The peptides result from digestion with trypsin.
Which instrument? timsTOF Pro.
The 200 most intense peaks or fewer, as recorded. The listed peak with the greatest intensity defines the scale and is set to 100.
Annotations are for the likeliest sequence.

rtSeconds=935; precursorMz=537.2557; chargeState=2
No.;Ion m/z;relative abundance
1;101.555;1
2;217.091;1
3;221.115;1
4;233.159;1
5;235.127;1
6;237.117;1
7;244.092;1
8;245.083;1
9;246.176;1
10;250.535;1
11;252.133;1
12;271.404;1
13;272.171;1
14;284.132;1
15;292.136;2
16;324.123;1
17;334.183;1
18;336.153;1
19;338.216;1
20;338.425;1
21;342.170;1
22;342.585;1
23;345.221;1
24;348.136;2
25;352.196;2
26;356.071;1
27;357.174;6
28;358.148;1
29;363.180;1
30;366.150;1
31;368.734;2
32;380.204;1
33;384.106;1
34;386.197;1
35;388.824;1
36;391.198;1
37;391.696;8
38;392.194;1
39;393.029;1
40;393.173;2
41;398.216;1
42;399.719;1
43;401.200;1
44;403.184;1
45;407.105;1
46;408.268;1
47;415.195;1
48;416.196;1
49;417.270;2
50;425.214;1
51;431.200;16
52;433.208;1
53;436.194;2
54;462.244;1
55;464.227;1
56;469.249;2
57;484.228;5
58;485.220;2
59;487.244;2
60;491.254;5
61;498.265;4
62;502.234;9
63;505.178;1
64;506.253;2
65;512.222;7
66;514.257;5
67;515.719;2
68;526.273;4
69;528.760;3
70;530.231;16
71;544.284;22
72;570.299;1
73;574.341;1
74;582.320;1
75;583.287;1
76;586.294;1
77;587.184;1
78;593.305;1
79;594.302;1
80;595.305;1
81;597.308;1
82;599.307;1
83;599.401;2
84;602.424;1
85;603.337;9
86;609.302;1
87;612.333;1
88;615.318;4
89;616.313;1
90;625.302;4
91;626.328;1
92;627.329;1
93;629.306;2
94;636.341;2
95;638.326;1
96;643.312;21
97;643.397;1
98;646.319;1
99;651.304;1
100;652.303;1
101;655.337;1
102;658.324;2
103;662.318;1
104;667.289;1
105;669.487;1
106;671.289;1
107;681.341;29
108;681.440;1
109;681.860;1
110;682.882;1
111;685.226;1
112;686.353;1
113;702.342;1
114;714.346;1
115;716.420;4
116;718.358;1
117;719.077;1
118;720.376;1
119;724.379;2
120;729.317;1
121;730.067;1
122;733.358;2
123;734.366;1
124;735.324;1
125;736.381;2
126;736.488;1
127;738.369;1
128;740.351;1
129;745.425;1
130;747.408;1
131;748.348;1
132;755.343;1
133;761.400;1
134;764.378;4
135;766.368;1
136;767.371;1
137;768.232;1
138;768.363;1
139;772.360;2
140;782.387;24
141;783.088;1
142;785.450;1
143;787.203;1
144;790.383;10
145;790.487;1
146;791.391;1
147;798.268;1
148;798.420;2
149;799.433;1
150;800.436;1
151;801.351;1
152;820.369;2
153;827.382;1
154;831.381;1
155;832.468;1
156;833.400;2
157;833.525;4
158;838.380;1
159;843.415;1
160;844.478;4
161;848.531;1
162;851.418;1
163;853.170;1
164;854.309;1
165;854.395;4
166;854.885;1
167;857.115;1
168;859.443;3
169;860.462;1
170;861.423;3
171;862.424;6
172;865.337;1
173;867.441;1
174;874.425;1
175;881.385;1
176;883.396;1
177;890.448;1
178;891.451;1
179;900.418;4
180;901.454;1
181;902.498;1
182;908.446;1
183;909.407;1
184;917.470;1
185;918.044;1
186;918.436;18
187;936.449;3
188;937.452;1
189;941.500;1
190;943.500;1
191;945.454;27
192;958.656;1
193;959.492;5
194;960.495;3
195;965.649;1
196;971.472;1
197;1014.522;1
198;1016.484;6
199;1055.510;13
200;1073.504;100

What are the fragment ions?
284.132 y3; 334.183 int THI-H2O; 336.153 int AYT; 352.196 int THI; 391.696 y7^2; 392.194 y7^2 13C; 393.173 b4; 398.216 int HIF; 431.200 y4; 464.227 y8-H2O^2; 469.249 int HIFA; 502.234 a5; 512.222 b5-H2O; 530.231 b5; 544.284 y5; 615.318 a6; 625.302 b6-H2O; 643.312 b6; 681.341 y6; 764.378 y7-H2O; 772.360 b7-H2O; 782.387 y7; 790.383 b7; 791.391 b7 13C; 843.415 b8-H2O; 861.423 b8; 890.448 a9; 891.451 a9 13C; 900.418 b9-H2O; 918.436 b9; 945.454 y8; 1016.484 y9; 1073.504 precursor

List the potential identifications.
GAYTHIFAGH
Estimated probability: 99%